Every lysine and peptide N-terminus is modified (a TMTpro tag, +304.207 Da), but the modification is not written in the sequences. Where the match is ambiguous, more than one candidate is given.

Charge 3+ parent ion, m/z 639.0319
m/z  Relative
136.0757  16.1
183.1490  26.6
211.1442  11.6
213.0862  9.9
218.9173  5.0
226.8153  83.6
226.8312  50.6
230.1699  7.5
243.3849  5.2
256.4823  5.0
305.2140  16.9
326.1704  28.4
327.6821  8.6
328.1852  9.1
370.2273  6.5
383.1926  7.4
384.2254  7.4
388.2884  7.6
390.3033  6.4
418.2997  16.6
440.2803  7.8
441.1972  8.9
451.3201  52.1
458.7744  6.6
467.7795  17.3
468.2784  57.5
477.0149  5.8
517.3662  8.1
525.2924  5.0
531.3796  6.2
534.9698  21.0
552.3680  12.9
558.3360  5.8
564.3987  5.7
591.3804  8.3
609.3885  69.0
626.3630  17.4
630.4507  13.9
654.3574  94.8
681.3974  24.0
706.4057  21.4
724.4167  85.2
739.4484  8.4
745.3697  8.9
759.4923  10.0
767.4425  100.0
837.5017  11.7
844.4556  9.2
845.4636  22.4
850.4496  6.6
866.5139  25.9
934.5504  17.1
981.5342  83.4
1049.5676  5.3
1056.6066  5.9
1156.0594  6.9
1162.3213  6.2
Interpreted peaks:
451.3201: y1 +K
552.3680: y2 +T
609.3885: y3 +G
724.4167: y4 +D
837.5017: y5 +L
934.5504: y6 +P
467.7795: y6++
525.2924: y7++ +D
468.2784: b1 +Y
654.3574: b2 +W
767.4425: b3 +L
866.5139: b4 +V
981.5342: b5 +D
591.3804: y3-H2O
706.4057: y4-H2O
458.7744: y6-H2O++
440.2803: a1
626.3630: a2
739.4484: a3
183.1490: internal PL-CO
211.1442: internal PL
213.0862: internal DP
326.1704: internal DPL
328.1852: internal LVD
383.1926: internal PLDG
441.1972: internal DPLD
136.0757: imm Y
305.2140: tag ion
Proposed sequence: YWLVDPLDGTK, confident
Formula: C78[13C]14H141N15[15N]4O24
Calculated mass: 1914.0748 Da
Precursor mass error: -0.5 ppm
Explained intensity: 69%
Bonds covered: 10 of 10
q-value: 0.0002
Observed mass: 1914.074 Da

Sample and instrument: Cleaved with trypsin. Instrument used: Orbitrap Fusion Lumos.